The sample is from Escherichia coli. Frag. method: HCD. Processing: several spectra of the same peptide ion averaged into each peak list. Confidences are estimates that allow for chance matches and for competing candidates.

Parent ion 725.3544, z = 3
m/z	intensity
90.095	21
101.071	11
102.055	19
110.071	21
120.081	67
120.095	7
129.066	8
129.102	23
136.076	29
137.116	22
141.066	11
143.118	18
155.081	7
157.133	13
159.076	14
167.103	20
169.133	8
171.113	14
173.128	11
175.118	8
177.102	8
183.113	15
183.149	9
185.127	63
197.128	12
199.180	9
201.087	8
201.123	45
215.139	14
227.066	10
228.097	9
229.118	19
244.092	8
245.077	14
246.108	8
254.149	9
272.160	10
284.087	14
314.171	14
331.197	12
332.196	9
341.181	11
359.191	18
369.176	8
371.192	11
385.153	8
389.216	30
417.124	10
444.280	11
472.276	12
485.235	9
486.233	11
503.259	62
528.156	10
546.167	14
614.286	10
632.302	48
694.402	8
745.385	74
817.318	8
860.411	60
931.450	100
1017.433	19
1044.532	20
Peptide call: ISTGIEDGEDLIADLENGFR(+10.01)
Estimated probability: 99%
Chemical formula: C86[13C]6H146N20[15N]4O36
Calculated mass: 2173.0414 Da
Bond coverage: 13 of 19
From protein: Cystathionine gamma-synthase (metB, P00935)
Location: 362-381
Residues the ladder does not order: I1-S2, T3-G4, E6-D10
Annotation: immonium E (102.055), immonium F (120.081), int. TG-H2O (141.066), int. GI-CO (143.118), int. TG (159.076), int. GI (171.113), a2+ (173.128), b2-H2O+ (183.113), y1+ (185.127), b2+ (201.123), int. ED-H2O (227.066), int. STG-H2O (228.097), int. DL (229.118), int. EN (244.092), int. ED (245.077), int. STG (246.108), int. TGI-H2O (254.149), int. TGI (272.160), a4+ (331.197), y2+ (332.196), b4-H2O+ (341.181), b4+ (359.191), y3+ (389.216), int. DGED (417.124), a5+ (444.280), b5+ (472.276), y4-NH3+ (486.233), y4+ (503.259), y5-H2O+ (614.286), y5+ (632.302), y6+ (745.385), y7+ (860.411), y8+ (931.450), b10+ (1017.433), y9+ (1044.532)